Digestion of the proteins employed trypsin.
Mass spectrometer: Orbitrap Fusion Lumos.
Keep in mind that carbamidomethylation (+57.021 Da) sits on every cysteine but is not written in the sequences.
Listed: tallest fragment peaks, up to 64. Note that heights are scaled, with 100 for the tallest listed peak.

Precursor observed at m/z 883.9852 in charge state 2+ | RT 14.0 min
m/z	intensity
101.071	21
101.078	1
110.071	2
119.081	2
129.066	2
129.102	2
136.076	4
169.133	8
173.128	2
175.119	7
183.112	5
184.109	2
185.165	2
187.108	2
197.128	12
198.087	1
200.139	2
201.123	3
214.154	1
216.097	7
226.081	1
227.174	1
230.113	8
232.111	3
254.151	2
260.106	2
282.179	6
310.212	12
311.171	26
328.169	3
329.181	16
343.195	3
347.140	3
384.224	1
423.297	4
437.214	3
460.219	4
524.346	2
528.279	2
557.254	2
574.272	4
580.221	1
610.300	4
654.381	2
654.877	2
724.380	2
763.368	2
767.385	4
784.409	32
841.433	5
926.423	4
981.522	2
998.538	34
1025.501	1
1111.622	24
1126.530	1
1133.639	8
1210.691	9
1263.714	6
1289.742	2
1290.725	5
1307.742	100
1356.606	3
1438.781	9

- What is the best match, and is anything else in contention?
  ISQMPVILTPLHFDR - 99%

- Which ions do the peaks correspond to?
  [(1307.742, "y11"), (998.538, "y8"), (784.409, "y6"), (311.171, "b3-H2O"), (1111.622, "y9"), (101.071, "imm Q"), (329.181, "b3"), (310.212, "int PVI"), (197.128, "int PV"), (1210.691, "y10"), (1438.781, "y12"), (169.133, "int PV-CO"), (216.097, "int SQ"), (175.119, "y1"), (1290.725, "y11-NH3"), (183.112, "b2-H2O"), (767.385, "y6-NH3"), (610.300, "int PLHFD"), (423.297, "int PVIL"), (574.272, "y4"), (460.219, "b4"), (437.214, "y3"), (201.123, "b2"), (328.169, "int MPV"), (232.111, "int QM-CO"), (260.106, "int QM"), (173.128, "a2"), (524.346, "int PVILT"), (654.381, "y11^2"), (110.071, "imm H"), (1289.742, "y11-H2O"), (227.174, "int IL"), (198.087, "int SQ-H2O")]

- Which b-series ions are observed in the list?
  b2, b3 and b4.

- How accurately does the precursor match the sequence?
  The calculated m/z comes out at 883.9847, for an error of +0.5 ppm.

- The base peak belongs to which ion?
  The signal at m/z 1307.742 is annotated y11: the last 11 residues (PVILTPLHFDR), charge 1+.

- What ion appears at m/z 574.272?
  The identity of the m/z 574.272 peak is y4: the last 4 residues (HFDR), charge 1+.